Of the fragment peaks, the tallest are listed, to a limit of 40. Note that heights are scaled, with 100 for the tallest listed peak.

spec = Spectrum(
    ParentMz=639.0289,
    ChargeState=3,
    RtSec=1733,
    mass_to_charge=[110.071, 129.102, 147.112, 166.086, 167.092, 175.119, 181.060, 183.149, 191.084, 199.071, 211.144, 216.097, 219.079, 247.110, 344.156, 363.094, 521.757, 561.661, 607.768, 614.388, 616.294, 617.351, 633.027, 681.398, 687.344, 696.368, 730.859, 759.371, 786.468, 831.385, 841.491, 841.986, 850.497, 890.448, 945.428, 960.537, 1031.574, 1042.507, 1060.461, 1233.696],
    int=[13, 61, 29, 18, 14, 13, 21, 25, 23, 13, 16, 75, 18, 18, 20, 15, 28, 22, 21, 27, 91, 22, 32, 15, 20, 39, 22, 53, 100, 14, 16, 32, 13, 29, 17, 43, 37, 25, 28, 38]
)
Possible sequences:
1) SQQPLKPQVH(+57.02)TPVATVK | 35%
2) anything else | 65%
Annotated peaks:
- 110.071: immonium H
- 129.102: y1-H2O+
- 147.112: y1+
- 199.071: b2-NH3+
- 216.097: b2+
- 344.156: b3+
- 614.388: y6+
- 617.351: y11++
- 633.027: parent-H2O+++
- 681.398: y12++
- 786.468: y14++
- 841.491: y15-H2O++
- 841.986: y15-NH3++
- 850.497: y15++
- 1233.696: y11+

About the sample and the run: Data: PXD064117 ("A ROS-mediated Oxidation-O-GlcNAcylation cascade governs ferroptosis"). Source species: Homo sapiens. Conditions of this sample: material: immunoprecipitated FOXK2 protein; extract: FOXK2 immunoprecipitation, S-Trap digest. Peptides were produced with trypsin as the protease. The spectra come from Orbitrap Fusion Lumos, and fragmentation was by HCD.